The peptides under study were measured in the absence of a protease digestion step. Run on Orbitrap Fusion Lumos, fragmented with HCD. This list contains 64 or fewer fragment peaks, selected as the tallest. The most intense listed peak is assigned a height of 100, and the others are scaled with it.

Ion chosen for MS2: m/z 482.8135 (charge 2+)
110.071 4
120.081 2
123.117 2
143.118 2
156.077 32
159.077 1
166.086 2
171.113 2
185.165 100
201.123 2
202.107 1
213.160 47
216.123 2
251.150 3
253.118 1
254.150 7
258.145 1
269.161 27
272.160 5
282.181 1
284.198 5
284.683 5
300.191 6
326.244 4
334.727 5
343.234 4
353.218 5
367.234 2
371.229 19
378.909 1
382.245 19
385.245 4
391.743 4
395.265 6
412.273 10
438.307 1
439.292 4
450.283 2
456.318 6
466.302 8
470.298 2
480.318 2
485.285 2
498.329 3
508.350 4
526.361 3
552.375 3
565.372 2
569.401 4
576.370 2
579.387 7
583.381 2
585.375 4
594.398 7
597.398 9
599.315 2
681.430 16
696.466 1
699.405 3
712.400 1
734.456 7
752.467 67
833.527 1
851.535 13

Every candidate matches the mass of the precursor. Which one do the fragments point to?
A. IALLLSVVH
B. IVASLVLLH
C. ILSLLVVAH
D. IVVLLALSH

B; IVASLVLLH. The counts of b and y ions that match are 2 for A, 12 for B, 2 for C and 4 for D.

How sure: 0.99
Assignments:
  156.077 y1 +H
  269.161 y2 +L
  382.245 y3 +L
  594.398 y5 +LV
  681.430 y6 +S
  752.467 y7 +A
  851.535 y8 +V
  213.160 b2 +IV
  284.198 b3 +A
  371.229 b4 +S
  583.381 b6 +LV
  696.466 b7 +L
  251.150 y2-H2O
  734.456 y7-H2O
  833.527 y8-H2O
  353.218 b4-H2O
  466.302 b5-H2O
  565.372 b6-H2O
  185.165 a2
  343.234 a4
  143.118 internal-VA-CO
  159.077 internal-AS
  171.113 internal-VA
  201.123 internal-SL
  254.150 internal-ASL-H2O
  258.145 internal-VAS
  272.160 internal-ASL
  282.181 internal-SLV-H2O
  300.191 internal-SLV
  326.244 internal-LVL
  110.071 imm H